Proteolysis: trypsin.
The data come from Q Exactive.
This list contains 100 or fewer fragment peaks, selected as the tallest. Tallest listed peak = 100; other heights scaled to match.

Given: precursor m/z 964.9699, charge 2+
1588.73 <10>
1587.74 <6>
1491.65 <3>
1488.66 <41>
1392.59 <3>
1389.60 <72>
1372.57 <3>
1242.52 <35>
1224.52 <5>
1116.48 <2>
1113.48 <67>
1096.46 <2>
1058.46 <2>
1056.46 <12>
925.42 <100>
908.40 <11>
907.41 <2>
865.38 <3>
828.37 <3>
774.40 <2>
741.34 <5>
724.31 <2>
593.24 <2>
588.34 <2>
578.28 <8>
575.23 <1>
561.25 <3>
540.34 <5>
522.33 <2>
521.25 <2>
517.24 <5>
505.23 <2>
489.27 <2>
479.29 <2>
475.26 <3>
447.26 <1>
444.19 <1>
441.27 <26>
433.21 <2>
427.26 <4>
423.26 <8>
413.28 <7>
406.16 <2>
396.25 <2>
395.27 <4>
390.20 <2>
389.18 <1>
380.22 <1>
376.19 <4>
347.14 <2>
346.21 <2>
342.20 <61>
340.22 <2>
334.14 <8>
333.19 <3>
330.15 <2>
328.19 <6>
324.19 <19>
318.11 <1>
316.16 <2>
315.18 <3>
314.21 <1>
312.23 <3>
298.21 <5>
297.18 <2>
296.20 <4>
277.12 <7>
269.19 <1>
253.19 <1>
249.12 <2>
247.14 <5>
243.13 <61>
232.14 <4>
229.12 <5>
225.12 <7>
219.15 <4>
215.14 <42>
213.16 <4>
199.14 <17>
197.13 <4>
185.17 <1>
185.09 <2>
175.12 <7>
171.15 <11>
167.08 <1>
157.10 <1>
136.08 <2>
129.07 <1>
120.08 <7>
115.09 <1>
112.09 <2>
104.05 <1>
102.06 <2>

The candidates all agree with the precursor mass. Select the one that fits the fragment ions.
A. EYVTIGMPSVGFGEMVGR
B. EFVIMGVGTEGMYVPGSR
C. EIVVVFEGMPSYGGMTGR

Candidate C: EIVVVFEGMPSYGGMTGR.

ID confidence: 99%
What each peak is: 175.12: y1, 232.14: y2, 333.19: y3, 521.25: y5, 578.28: y6, 741.34: y7, 828.37: y8, 925.42: y9, 1056.46: y10, 1113.48: y11, 1242.52: y12, 1389.60: y13, 1488.66: y14, 1587.74: y15, 243.13: b2, 342.20: b3, 441.27: b4, 540.34: b5, 315.18: y3-H2O, 316.16: y3-NH3, 561.25: y6-NH3, 724.31: y7-NH3, 907.41: y9-H2O, 908.40: y9-NH3, 1096.46: y11-NH3, 1224.52: y12-H2O, 1372.57: y13-NH3, 225.12: b2-H2O, 324.19: b3-H2O, 423.26: b4-H2O, 522.33: b5-H2O, 102.06: a1, 215.14: a2, 314.21: a3, 413.28: a4, 157.10: internal PS-CO, 167.08: internal PS-H2O, 171.15: internal VV-CO, 185.09: internal PS, 185.17: internal IV-CO, 199.14: internal VV, 213.16: internal IV, 219.15: internal VF-CO, 247.14: internal VF, 249.12: internal FE-CO, 277.12: internal FE, 298.21: internal VVV, 312.23: internal IVV, 318.11: internal EGM, 334.14: internal FEG, 346.21: internal VVF, 347.14: internal GGMT, 376.19: internal VFE, 433.21: internal VFEG, 475.26: internal VVFE, 593.24: internal PSYGGM, 104.05: imm(M), 112.09: imm(R-NH3), 120.08: imm(F), 136.08: imm(Y), 1588.73: y15 iso1